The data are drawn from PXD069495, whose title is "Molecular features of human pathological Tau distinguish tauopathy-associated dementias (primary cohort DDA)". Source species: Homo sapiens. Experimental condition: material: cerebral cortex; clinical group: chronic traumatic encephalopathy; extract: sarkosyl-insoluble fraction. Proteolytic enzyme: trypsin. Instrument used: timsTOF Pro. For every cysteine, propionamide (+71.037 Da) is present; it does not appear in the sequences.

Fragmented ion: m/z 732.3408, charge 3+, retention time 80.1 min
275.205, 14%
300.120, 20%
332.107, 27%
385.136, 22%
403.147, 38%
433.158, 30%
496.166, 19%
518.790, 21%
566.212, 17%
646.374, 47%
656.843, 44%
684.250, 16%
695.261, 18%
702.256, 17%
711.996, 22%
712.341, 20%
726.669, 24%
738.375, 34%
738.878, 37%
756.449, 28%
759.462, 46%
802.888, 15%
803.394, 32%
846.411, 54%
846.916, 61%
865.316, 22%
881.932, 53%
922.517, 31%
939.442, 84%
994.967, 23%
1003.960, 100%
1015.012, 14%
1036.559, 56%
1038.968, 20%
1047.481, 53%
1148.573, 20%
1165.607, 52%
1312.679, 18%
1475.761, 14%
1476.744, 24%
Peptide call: TSEDASEYFENYIEELKK
Conf.: 99%
Next best: none
Modifications: none | Calculated monoisotopic mass: 2193.9954 Da | Precursor mass error: +2.4 ppm | Bonds covered: 14 of 17 | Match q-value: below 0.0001 | Source protein: Protein mono-ADP-ribosyltransferase PARP4 (PARP4, Q9UKK3) | Residues: 207-224 | Taxon: Homo sapiens
Fragment annotation:
ion	m/z
y2	275.205
b3-H2O	300.120
int(SED)	332.107
int(SEDA)	403.147
b4	433.158
y8++	518.790
y5	646.374
y10++	656.843
b7-H2O	702.256
precursor-NH3+++	726.669
y11++	738.375
y11++ isotope	738.878
y6	759.462
y12++	802.888
y13++	846.411
y13++ isotope	846.916
b8-H2O	865.316
y14++	881.932
y7	922.517
y15++	939.442
y16-H2O++	994.967
y16++	1003.960
y8	1036.559
y17-NH3++	1038.968
y17++	1047.481
y9-NH3	1148.573
y9	1165.607
y10	1312.679
y11	1475.761